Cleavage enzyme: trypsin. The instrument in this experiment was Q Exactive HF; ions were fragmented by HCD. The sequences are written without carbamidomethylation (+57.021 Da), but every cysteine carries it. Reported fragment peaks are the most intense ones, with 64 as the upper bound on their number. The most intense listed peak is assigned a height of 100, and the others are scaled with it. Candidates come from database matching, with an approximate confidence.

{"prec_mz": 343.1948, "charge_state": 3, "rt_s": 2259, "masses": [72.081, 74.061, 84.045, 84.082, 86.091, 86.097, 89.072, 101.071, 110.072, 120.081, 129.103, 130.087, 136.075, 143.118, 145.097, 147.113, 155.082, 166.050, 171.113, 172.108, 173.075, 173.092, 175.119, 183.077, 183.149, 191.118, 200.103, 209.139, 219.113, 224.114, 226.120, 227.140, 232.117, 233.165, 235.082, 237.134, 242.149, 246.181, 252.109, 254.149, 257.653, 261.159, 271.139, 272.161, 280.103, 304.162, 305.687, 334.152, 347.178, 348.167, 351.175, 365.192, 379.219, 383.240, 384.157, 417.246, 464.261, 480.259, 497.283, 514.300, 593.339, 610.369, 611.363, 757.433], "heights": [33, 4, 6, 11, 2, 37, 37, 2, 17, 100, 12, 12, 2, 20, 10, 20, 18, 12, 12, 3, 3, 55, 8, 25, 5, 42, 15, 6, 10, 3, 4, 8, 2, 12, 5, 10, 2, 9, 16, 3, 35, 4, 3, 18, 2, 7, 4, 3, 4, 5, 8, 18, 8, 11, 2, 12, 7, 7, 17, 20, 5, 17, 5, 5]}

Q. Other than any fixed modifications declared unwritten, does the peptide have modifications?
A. No modifications to list.

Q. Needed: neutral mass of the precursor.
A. Evaluating 3 × (m/z − 1.00728) gives 1026.563 Da.

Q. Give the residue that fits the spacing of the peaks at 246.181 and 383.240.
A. The spacing comes out at 137.059. That corresponds to histidine (H), residue mass 137.059.

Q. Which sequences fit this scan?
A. AQAFLNHVK [0.99]

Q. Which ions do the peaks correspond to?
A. y1+ = 147.113, y1++ = 74.061, y2+ = 246.181, y3+ = 383.240, y4+ = 497.283, y5+ = 610.369, y5++ = 305.687, y6+ = 757.433, y6++ = 379.219, b2+ = 200.103, b3+ = 271.139, y1-H2O+ = 129.103, y1-NH3+ = 130.087, y4-NH3+ = 480.259, y5-NH3+ = 593.339, b2-NH3+ = 183.077, a2+ = 172.108, internal AF-CO = 191.118, internal HV-CO = 209.139, internal AF = 219.113, internal NH-CO = 224.114, internal FL-CO = 233.165, internal HV = 237.134, internal NH = 252.109, internal FL = 261.159, internal NHV = 351.175, internal LNH = 365.192, internal LNHV = 464.261, immonium V = 72.081, immonium Q-NH3 = 84.045, immonium K-NH3 = 84.082, immonium L/I = 86.097, immonium Q = 101.071, immonium H = 110.072, immonium F = 120.081

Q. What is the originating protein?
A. Large ribosomal subunit protein uL22 (rpl-17, Q9BL19, Caenorhabditis elegans), residues 46 to 54.